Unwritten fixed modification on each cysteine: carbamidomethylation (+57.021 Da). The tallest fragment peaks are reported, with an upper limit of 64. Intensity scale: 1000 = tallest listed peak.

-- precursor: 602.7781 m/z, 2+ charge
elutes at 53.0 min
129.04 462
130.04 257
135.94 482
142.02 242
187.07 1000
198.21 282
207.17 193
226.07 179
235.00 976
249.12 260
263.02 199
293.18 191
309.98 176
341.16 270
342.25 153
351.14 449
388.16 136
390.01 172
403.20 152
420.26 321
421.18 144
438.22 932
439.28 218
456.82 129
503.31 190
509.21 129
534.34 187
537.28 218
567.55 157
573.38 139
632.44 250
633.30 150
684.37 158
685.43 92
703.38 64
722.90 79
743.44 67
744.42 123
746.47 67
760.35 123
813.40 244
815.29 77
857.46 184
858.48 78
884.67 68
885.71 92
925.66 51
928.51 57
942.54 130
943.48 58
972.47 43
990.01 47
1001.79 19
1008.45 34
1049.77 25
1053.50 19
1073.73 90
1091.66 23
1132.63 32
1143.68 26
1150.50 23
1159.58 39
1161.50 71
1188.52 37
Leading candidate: MMEEFVPHGK 99%
Mods: none
Molecular formula: C53H81N13O15S2
Theoretical neutral mass: 1203.5417 Da
Intensity explained: 45%
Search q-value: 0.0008
Protein: Nck-associated protein 1 (nckap1, B0S6R1)
Residues: 192-201
Observed mass: 1203.542 Da
Order not shown by the fragments: H8-K10
Fragment annotation:
187.07,y2-NH3
235.00,a2
438.22,y4
129.04,y1-H2O
420.26,y4-H2O
341.16,y3
813.40,y7
537.28,y5
439.28,y4 iso1
263.02,b2
684.37,y6
942.54,y8
685.43,y6 iso1
943.48,y8 iso1

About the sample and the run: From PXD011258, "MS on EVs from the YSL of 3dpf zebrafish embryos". organism=Danio rerio. Enzymatic digestion was performed using trypsin. Instrument and fragmentation method: LTQ Orbitrap, HCD. MS2 resolution: low (0.5 m/z tolerance).